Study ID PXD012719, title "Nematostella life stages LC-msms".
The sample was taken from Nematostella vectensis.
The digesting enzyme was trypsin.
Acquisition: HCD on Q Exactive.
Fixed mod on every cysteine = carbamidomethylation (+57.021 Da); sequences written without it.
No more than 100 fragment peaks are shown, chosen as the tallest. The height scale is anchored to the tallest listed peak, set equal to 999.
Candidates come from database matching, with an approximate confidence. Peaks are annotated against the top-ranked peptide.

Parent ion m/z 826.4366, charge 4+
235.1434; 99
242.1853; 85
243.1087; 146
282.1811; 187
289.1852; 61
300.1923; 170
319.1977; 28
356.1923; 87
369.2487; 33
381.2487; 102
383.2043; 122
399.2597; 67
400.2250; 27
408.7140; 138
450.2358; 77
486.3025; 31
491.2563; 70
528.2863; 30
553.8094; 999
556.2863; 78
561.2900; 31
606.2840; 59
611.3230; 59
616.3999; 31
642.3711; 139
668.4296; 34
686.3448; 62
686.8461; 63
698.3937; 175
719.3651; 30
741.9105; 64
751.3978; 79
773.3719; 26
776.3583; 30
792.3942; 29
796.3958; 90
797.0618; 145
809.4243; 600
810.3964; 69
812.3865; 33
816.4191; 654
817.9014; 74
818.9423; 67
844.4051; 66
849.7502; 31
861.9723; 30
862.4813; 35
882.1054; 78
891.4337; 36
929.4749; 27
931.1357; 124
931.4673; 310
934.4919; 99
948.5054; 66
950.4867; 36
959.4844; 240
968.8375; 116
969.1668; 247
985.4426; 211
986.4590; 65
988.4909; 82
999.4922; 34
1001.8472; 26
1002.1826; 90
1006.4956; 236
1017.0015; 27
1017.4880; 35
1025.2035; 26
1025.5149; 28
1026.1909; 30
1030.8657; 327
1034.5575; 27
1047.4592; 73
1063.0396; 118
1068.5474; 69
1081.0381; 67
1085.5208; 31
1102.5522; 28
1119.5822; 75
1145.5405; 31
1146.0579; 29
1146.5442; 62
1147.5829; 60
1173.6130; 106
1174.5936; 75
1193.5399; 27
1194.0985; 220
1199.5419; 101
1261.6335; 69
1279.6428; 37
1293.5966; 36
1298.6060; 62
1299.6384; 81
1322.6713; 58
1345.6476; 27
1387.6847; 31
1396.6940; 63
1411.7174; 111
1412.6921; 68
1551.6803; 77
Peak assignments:
mz,ion
289.1852,y3
616.3999,y6
1396.6940,y12
959.4844,y16++
1017.0015,y17++
1081.0381,y18++
1194.0985,y20++
796.3958,y20+++
1322.6713,y23++
882.1054,y23+++
931.1357,y24+++
968.8375,y25+++
1001.8472,y26+++
1030.8657,y27+++
1068.5474,y28+++
300.1923,b3
399.2597,b4
741.9105,b14++
950.4867,y16-H2O++
1387.6847,y24-NH3++
282.1811,b3-H2O
381.2487,b4-H2O
931.4673,y24+++ isotope
969.1668,y25+++ isotope
1002.1826,y26+++ isotope
Top hit: VLSVLFSGLPEKDPMRHEVYCTQLTIAAK, probability 0.99
Mods: only the fixed ones; Formula: C148H240N38O43S2; Error: -0.9 ppm; Intensity explained: 29%; Organism: Nematostella vectensis; Observed mass: 3301.717 Da; Order not fixed by the main ion series: S7-L9, P10-E11, M15-H17, E18-Q23, L24-I26, A27-K29